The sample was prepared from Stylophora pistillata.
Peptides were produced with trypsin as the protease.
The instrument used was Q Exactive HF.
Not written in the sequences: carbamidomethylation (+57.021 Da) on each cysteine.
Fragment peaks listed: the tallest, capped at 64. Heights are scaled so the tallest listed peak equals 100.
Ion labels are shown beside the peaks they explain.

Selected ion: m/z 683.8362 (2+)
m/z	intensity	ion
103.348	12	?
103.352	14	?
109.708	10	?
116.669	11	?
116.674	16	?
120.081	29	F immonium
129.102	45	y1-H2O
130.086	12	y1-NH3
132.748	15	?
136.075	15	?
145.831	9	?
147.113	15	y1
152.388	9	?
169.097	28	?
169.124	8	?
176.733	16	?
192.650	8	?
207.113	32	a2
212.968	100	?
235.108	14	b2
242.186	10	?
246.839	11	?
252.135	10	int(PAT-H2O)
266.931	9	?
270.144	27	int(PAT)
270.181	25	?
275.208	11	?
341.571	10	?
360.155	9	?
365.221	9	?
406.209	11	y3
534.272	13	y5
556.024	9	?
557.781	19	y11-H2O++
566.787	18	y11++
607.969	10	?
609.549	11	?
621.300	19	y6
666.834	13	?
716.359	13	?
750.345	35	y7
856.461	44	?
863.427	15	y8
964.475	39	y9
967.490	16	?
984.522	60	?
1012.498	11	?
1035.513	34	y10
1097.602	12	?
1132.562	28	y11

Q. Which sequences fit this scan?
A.
* SFPATLESGACVK: 99%

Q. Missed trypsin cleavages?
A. Count: 0.

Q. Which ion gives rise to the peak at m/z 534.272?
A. At m/z 534.272: y5, corresponding to the last 5 residues (GACVK), charge 1+.

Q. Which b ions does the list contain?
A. b2.

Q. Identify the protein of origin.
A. Uncharacterized protein (M1GFJ4), residues 90 to 102; number of other genes with the same peptide: 1.